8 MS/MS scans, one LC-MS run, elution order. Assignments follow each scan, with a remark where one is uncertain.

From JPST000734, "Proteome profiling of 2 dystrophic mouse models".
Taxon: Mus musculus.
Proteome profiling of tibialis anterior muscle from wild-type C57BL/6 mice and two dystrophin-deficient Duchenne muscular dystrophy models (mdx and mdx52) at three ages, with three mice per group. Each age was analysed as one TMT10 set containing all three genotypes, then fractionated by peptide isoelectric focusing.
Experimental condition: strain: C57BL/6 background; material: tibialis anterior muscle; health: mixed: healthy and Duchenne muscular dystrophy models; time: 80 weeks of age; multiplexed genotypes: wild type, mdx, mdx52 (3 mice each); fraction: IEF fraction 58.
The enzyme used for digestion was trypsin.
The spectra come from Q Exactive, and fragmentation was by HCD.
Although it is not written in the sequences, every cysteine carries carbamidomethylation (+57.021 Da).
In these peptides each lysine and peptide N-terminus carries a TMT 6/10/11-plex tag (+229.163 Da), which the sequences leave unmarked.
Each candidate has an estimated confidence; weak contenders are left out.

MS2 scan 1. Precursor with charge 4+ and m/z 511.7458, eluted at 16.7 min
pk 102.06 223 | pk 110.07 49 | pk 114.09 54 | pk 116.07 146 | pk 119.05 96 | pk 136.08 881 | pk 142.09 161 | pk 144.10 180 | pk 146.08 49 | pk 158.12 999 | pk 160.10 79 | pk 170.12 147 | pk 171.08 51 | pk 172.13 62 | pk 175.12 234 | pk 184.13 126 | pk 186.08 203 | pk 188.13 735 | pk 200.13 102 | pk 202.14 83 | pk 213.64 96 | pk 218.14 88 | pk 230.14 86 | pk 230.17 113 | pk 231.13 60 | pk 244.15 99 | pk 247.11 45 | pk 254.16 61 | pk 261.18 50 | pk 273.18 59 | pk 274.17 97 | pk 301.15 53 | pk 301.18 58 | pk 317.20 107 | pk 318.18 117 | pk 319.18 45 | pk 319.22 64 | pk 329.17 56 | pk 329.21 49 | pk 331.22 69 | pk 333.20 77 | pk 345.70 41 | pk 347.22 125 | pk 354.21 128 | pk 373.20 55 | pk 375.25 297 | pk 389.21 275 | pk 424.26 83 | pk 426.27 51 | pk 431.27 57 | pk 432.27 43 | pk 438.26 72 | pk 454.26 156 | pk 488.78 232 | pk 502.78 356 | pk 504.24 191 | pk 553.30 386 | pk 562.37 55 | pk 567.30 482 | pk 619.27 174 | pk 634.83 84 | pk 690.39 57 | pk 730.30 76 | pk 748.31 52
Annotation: 175.12: y(1) +R, 318.18: y(2) +E[+14.0157], 389.21: y(3) +A, 504.24: y(4) +D, 619.27: y(5) +D, 748.31: y(6) +E, 317.20: b(1) +S, 454.26: b(2) +H, 354.21: b(4)(2+) +PR, 438.26: b(6)(2+) +PA, 502.78: b(7)(2+) +E, 567.30: b(8)(2+) +E, 301.15: y(2)-17, 730.30: y(6)-18, 690.39: b(4)-17, 345.70: b(4)-17(2+), 426.27: a(2), 102.06: imm(E), 110.07: imm(H), 136.08: imm(Y), 230.17: intact tag
Matches:
  SHPRPAEEYEDDAE[+14.0157]R [probable]
Cleavages seen: 12 of 14
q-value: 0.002
Protein's organism: Mus musculus
Neutral mass: 2042.954 Da

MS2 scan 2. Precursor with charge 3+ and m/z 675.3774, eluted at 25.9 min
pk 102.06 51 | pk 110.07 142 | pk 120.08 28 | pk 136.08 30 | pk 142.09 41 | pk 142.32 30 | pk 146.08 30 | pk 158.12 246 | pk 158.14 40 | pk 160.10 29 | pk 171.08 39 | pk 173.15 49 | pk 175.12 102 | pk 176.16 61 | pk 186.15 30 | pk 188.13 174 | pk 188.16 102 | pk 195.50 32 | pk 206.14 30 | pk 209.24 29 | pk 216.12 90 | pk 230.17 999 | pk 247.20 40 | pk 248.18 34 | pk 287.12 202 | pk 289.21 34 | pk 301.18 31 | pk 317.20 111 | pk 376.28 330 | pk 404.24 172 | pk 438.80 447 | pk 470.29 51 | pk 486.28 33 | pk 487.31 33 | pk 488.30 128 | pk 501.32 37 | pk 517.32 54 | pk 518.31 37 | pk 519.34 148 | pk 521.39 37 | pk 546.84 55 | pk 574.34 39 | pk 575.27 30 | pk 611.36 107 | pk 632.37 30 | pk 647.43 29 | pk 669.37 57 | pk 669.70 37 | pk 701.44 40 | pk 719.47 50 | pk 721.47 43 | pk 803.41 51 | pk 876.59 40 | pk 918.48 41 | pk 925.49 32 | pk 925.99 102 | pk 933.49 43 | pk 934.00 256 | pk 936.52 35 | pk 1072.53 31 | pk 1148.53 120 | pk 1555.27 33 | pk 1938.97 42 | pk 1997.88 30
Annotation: 376.28: y(1) +K, 519.34: y(2) +E[+14.0157], 876.59: y(3) +K, 438.80: y(3)(2+), 546.84: y(5)(2+) +TD, 611.36: y(6)(2+) +E, 317.20: b(1) +S, 404.24: b(2) +S, 517.32: b(3) +L, 574.34: b(4) +G, 803.41: b(6) +ND, 1148.53: b(9) +ETD, 501.32: y(2)-18, 487.31: y(4)-18(2+), 289.21: a(1), 669.37: parent-18(3+), 669.70: parent-17(3+), 102.06: imm(E), 230.17: intact tag
Matches:
  SSLGNDETDKE[+14.0157]K [probable]
Cleavages seen: 9 of 11
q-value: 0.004
Protein's organism: Mus musculus
Neutral mass: 2023.110 Da

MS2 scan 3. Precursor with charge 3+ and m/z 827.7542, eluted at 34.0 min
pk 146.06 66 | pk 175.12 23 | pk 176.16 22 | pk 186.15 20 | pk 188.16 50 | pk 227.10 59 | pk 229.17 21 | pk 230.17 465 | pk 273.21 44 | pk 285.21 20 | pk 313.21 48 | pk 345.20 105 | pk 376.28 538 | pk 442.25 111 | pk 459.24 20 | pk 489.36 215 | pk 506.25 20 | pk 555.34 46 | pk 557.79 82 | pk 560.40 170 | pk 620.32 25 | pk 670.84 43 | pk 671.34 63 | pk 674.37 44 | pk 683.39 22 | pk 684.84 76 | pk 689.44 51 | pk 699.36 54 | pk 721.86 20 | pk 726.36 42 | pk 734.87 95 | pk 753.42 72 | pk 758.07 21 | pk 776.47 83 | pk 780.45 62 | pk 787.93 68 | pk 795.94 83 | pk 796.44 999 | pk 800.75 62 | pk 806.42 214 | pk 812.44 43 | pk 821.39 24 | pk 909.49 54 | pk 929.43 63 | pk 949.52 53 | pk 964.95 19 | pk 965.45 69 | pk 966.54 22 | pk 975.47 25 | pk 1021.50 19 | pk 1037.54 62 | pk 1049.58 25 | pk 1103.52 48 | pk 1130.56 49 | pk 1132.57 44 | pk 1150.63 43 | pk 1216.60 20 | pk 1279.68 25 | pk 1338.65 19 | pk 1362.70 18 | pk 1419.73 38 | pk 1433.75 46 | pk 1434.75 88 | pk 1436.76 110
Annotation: 376.28: y(1) +K, 489.36: y(2) +I, 560.40: y(3) +A, 689.44: y(4) +E, 776.47: y(5) +S, 966.54: y(6) +W[+3.9949], 345.20: b(1) +D, 459.24: b(2) +N, 620.32: b(10)(2+), 684.84: b(11)(2+) +E, 949.52: y(6)-17, 1049.58: y(7)-64, 1362.70: y(10)-64, 699.36: b(4)-17, 806.42: parent-64(3+), 230.17: intact tag
Matches:
  DNTRPGANSPEM[+15.9949]W[+3.9949]SEAIK [probable]
Cleavages seen: 10 of 17
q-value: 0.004
Protein's organism: Mus musculus
Neutral mass: 2480.241 Da

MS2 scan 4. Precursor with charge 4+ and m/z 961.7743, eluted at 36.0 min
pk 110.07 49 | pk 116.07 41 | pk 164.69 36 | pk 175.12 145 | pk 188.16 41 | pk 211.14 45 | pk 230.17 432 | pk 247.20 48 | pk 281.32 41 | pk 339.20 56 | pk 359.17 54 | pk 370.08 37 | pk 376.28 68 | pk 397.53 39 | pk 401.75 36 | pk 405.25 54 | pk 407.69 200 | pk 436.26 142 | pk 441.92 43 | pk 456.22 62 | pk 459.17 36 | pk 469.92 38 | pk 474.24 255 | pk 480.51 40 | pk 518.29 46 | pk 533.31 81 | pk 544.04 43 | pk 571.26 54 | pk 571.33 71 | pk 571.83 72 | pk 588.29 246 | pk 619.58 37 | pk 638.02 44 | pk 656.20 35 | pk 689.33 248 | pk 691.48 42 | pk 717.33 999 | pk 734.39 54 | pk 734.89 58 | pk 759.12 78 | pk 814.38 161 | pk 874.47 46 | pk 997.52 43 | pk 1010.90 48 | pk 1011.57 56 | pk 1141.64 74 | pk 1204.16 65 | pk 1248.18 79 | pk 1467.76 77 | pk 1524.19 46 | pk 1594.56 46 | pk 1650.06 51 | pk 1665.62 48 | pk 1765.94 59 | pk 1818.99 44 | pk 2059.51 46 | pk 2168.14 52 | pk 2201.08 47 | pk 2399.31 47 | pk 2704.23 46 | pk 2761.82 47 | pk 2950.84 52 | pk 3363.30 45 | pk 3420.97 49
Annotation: 175.12: y(1) +R, 518.29: y(4) +EIT, 1141.64: y(7) +KHE, 571.33: y(7)(2+), 1467.76: y(10) +PND, 734.39: y(10)(2+), 1204.16: y(17)(2+), 474.24: b(2) +ED, 588.29: b(3) +N, 717.33: b(4) +E, 814.38: b(5) +P, 874.47: y(13)-17(2+), 571.26: b(3)-17, 689.33: a(4), 211.14: int PL, 339.20: int PLQ, 405.25: int PPPL, 436.26: int PPLQ, 533.31: int PPPLQ, 110.07: imm(H), 230.17: intact tag, 571.83: y(7)(2+) 13C, 734.89: y(10)(2+) 13C
Matches:
  EDNEPPPLQVSPTSKPTVPNDKHEEITR with an M+2 precursor [probable]
Cleavages seen: 9 of 27
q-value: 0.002
Protein's organism: Mus musculus
Neutral mass: 3843.068 Da (M+2 peak)

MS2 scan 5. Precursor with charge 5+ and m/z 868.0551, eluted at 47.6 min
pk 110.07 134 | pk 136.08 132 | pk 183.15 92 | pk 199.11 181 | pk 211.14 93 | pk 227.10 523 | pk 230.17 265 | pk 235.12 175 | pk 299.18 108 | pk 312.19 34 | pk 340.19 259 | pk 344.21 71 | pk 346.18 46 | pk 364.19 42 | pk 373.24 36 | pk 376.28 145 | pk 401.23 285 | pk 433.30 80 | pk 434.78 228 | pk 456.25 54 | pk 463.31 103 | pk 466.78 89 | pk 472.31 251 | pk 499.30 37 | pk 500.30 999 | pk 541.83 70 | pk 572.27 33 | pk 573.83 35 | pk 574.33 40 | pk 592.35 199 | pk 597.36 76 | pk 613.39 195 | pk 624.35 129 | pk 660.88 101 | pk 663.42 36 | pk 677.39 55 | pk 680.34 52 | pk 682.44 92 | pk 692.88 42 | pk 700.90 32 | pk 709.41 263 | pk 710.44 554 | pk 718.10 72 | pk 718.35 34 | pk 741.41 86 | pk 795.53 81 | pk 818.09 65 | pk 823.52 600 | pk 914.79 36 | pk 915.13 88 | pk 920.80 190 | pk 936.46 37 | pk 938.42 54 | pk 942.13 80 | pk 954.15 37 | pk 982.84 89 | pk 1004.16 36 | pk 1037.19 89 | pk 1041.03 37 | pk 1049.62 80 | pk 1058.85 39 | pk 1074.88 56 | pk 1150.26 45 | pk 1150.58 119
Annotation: 376.28: y(1) +K, 433.30: y(2) +G, 677.39: y(4) +PM[+15.9949], 466.78: y(6)(2+) +RV, 573.83: y(8)(2+) +VD, 624.35: y(9)(2+) +T, 692.88: y(10)(2+) +H, 741.41: y(11)(2+) +P, 1058.85: y(25)(3+), 344.21: b(1) +N, 401.23: b(2) +G, 500.30: b(3) +V, 597.36: b(4) +P, 710.44: b(5) +L, 823.52: b(6) +L, 1049.62: b(8) +PE, 613.39: y(4)-64, 434.78: y(6)-64(2+), 541.83: y(8)-64(2+), 592.35: y(9)-64(2+), 660.88: y(10)-64(2+), 709.41: y(11)-64(2+), 373.24: a(2), 472.31: a(3), 682.44: a(5), 795.53: a(6), 183.15: int PL-28, 199.11: int PE-28, 211.14: int PL, 227.10: int PE, 235.12: int PH, 340.19: int LPE, 346.18: int LYS-18, 364.19: int LYS, 680.34: int PPDRVD, 110.07: imm(H), 136.08: imm(Y), 230.17: intact tag, 574.33: y(8)(2+) 13C
Matches:
  NGVPLLPELYSVPPDRVDEEYQN[+0.9840]PHTVDRVPM[+15.9949]GK [outside chance]
  NGVPLLPELYSVPPDR[+0.9840]VDEEYQNPHTVDRVPM[+15.9949]GK [outside chance]
  NGVPLLPELYSVPPDRVDEEYQ[+0.9840]NPHTVDRVPM[+15.9949]GK [outside chance]
The doubt is over which residue is modified.
Neutral mass: 4335.239 Da

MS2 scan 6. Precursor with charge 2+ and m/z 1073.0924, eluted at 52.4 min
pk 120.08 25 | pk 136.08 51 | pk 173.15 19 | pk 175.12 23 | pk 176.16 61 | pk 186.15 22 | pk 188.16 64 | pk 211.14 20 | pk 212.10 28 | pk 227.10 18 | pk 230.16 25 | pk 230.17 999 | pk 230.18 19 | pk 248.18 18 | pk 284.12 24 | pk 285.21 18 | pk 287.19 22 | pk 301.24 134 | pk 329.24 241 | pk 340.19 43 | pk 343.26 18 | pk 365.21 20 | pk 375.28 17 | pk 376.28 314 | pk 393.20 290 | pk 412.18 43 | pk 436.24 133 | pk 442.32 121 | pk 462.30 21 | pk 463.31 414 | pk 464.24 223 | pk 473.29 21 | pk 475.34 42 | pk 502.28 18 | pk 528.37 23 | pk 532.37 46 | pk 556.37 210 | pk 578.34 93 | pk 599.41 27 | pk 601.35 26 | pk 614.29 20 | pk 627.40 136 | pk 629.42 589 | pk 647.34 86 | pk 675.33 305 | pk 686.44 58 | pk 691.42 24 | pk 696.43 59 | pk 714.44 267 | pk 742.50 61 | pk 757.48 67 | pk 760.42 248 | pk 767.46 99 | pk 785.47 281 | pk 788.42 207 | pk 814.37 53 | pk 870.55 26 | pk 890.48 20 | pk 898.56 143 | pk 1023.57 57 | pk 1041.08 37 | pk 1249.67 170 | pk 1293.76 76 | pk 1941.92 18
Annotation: 376.28: y(1) +K, 475.34: y(2) +V, 532.37: y(3) +G, 629.42: y(4) +P, 742.50: y(5) +L, 393.20: b(1) +M[+31.9898], 464.24: b(2) +A, 675.33: b(4) +PN, 788.42: b(5) +I, 1293.76: y(10)-64, 365.21: a(1), 436.24: a(2), 647.34: a(4), 760.42: a(5), 1041.08: parent-64(2+), 340.19: int PLE, 230.17: intact tag
Matches:
  M[+31.9898]APNIPLEM[+15.9949]ELPGVK [probable]
  M[+31.9898]APNIP[+15.9949]LEMELPGVK [outside chance]
The doubt is over which residue is modified.
Cleavages seen: 9 of 14
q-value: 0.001
Protein's organism: Mus musculus
Neutral mass: 2144.170 Da

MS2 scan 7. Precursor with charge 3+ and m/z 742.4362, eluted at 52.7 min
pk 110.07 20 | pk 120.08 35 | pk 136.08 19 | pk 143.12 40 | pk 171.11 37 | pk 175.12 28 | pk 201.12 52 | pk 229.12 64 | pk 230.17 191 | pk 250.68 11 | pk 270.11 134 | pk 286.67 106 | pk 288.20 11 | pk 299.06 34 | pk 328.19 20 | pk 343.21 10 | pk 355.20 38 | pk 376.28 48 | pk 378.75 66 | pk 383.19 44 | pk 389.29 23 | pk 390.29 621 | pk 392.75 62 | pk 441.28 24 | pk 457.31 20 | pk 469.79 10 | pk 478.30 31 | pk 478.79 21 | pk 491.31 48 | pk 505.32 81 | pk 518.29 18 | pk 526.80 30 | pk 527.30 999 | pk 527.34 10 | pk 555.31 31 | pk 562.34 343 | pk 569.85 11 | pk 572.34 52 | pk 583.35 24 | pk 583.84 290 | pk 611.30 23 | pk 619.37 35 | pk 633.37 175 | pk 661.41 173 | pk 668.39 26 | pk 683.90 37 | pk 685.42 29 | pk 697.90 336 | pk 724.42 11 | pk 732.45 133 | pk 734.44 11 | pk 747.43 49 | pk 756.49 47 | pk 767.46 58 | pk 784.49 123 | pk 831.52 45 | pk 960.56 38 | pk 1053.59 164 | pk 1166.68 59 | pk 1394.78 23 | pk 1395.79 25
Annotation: -
Matches: none found
Neutral mass: 2224.287 Da

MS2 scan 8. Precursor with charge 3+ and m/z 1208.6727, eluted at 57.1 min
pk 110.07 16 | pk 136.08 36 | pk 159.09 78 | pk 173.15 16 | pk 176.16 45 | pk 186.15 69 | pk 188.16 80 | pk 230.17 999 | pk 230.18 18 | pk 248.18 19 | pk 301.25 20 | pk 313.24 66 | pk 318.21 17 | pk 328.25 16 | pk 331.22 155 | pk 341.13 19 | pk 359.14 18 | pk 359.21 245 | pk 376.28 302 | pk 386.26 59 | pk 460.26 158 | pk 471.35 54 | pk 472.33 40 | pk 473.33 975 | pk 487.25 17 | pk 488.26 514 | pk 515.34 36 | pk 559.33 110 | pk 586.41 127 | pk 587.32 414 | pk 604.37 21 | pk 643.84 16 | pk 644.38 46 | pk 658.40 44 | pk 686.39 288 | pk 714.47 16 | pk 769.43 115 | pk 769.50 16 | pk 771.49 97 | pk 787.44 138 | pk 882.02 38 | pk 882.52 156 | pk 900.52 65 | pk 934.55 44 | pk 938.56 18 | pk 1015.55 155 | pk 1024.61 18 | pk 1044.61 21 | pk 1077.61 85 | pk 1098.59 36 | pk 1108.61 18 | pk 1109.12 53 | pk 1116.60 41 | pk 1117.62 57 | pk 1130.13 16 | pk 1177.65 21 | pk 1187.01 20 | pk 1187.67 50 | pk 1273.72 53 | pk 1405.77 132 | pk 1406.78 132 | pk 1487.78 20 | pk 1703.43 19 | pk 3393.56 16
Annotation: 376.28: y(1) +K, 473.33: y(2) +P, 586.41: y(3) +L, 714.47: y(4) +Q, 771.49: y(5) +G, 934.55: y(6) +Y, 1405.77: y(10), 882.02: y(11)(2+) +K, 938.56: y(12)(2+) +L, 359.21: b(1) +E, 488.26: b(2) +E, 587.32: b(3) +V, 686.39: b(4) +V, 787.44: b(5) +T, 900.52: b(6) +I, 1015.55: b(7) +D, 1116.60: b(8) +T, 769.43: b(5)-18, 882.52: b(6)-18, 1098.59: b(8)-18, 331.22: a(1), 460.26: a(2), 559.33: a(3), 658.40: a(4), 1187.01: parent-64(3+), 341.13: int PTC-18, 359.14: int PTC, 471.35: int LK, 136.08: imm(Y), 159.09: imm(W), 230.17: intact tag, 1406.78: y(10) 13C
Matches:
  EEVVTIDTWM[+15.9949]QGLLKPTCLYGQLPK with an M+1 precursor [favoured]
  EEVVTIDTW[+15.9949]MQGLLKPTCLYGQLPK with an M+1 precursor [outside chance]
The doubt is over which residue is modified.
Neutral mass: 3622.996 Da (M+1 peak)